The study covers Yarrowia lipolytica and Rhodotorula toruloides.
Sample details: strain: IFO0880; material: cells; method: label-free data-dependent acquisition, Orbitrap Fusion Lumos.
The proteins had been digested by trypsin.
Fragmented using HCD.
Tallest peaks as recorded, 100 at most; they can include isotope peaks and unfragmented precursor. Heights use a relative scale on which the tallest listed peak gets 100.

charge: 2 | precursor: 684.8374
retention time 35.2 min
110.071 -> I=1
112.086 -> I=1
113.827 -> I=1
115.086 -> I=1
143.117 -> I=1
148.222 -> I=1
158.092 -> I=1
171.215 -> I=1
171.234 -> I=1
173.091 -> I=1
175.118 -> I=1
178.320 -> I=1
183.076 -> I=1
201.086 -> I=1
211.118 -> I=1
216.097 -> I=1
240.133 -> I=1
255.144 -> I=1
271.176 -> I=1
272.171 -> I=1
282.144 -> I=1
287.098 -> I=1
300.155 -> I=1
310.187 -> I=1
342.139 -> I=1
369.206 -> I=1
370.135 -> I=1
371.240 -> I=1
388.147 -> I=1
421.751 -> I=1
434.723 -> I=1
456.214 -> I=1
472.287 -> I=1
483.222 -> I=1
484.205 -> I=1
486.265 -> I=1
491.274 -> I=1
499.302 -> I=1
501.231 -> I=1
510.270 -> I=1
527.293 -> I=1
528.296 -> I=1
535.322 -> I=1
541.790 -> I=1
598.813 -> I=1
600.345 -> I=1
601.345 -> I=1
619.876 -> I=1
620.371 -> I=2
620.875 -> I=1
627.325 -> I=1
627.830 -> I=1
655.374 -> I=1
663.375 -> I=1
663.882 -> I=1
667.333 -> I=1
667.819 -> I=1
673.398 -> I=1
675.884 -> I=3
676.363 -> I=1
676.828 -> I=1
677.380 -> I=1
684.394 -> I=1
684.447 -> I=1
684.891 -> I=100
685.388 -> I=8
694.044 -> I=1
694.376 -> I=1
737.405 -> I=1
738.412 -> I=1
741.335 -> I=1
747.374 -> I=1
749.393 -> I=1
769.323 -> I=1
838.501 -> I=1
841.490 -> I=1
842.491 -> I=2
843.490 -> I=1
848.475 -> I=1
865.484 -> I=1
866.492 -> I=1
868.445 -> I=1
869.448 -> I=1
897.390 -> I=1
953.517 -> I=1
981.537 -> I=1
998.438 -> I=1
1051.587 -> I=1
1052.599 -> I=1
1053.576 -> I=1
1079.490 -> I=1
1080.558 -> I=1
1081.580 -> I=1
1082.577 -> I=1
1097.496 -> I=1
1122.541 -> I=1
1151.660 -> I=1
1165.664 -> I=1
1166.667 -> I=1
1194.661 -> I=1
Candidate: DGNTLMHQTVPR (99%)
Calculated mass: 1367.6616 Da; Mass error: -1.0 ppm; Cleavages seen: 11 of 11; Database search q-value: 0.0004
Marked peaks:
868.445: y7
737.405: y6
175.118: y1
272.171: y2
981.537: y8
600.345: y5
627.325: y11 2+
472.287: y4
370.135: b4-H2O
1097.496: b10
483.222: b5-H2O
388.147: b4
369.206: y6 2+
491.274: y8 2+
541.790: y9 2+
869.448: y7 13C
738.412: y6 13C
371.240: y3
897.390: b8
110.071: immonium H
769.323: b7
1079.490: b10-H2O
287.098: b3
255.144: y2-NH3
998.438: b9
598.813: y10 2+
158.092: y1-NH3
627.830: y11 2+ 13C
501.231: b5
434.723: y7 2+
741.335: a7
112.086: immonium R-NH3
601.345: y5 13C
484.205: b5-NH3